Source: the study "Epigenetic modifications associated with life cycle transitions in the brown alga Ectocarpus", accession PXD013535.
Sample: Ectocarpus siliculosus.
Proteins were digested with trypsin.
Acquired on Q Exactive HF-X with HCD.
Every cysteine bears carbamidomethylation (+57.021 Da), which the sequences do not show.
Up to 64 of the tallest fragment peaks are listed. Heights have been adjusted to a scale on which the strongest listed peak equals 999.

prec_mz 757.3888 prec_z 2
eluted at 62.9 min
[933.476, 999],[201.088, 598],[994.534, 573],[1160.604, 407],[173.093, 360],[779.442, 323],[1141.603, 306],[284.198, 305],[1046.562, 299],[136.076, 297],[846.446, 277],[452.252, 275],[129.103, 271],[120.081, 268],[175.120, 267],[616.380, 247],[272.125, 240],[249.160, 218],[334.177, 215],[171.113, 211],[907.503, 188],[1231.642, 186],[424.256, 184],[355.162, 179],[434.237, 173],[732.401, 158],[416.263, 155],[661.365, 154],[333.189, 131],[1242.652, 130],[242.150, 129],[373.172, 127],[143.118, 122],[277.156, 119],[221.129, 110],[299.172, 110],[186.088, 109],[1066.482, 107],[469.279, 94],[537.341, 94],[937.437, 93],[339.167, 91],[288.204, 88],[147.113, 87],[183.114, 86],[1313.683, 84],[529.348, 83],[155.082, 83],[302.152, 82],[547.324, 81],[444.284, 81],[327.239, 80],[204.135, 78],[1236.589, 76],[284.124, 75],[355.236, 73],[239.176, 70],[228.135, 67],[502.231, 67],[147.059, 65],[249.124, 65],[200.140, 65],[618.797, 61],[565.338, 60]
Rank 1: AEATFSQYSIQLR
Estimated confidence: 99%
Formula: C67H104N18O22
Calculated mass: 1512.7573 Da
Mass error: +3.8 ppm
Intensity explained: 40%
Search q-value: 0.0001
Protein: Uncharacterized protein (Esi_0012_0182, D8LDM2)
Taxon: Ectocarpus siliculosus
Precursor neutral mass: 1512.763 Da
Order not fixed by the main ion series: A1-E2
Peak labels: 175.120 y1; 288.204 y2; 416.263 y3; 529.348 y4; 616.380 y5; 779.442 y6; 907.503 y7; 994.534 y8; 1141.603 y9; 1242.652 y10; 1313.683 y11; 201.088 b2; 272.125 b3; 373.172 b4; 355.162 b4-H2O; 502.231 b5-H2O; 173.093 a2; 355.236 int. IQL; 120.081 immonium F; 136.076 immonium Y